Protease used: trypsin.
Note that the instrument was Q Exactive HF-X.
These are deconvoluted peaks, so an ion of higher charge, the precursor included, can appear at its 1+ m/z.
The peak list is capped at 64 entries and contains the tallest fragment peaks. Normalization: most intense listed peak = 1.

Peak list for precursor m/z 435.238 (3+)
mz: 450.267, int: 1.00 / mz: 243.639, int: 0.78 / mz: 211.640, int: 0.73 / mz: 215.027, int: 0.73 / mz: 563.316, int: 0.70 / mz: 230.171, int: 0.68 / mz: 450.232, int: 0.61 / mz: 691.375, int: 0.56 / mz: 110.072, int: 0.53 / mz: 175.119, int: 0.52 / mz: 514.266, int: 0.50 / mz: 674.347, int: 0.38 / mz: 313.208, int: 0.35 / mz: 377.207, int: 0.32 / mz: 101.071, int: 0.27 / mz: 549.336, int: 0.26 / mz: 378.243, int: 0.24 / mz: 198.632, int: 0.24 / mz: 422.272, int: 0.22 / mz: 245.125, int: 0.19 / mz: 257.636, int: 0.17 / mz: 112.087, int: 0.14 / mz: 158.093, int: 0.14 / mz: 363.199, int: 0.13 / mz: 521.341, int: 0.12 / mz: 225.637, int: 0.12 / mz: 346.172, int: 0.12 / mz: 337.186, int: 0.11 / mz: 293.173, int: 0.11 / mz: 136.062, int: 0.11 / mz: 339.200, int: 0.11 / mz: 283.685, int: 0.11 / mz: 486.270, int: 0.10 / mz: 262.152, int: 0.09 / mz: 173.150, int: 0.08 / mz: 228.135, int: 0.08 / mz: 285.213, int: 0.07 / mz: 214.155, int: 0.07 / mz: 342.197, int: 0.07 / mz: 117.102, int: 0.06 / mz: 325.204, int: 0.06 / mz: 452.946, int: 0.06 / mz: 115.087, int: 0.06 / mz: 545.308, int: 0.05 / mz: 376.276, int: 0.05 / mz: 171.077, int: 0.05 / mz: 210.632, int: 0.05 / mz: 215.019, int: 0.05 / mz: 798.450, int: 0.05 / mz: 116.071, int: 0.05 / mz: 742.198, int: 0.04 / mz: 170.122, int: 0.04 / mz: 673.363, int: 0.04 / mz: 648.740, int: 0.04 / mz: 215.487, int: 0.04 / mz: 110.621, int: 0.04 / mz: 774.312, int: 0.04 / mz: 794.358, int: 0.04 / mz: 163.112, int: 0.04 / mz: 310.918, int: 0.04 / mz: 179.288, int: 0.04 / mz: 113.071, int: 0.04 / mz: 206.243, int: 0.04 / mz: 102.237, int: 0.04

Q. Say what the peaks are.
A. imm Q = 101.071, imm H = 110.072, imm R-17 = 112.087, y1-17 = 158.093, y1 = 175.119, internal-VQ = 228.135, cleaved tag = 230.171, y2-17 = 245.125, b2^2+ = 257.636, y2 = 262.152, y6-18^2+ = 337.186, y3-17 = 346.172, y3 = 363.199, b1 = 377.207, y4 = 450.232, b2-64 = 450.267, a2 = 486.270, b2 = 514.266, y5-18 = 545.308, b3-64 = 549.336, y5 = 563.316, y6-18 = 673.363, y6-17 = 674.347, y6 = 691.375

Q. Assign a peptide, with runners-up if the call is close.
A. (+229.16)-M(+15.99)HVQLSTSR, very high

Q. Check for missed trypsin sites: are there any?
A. No site was missed.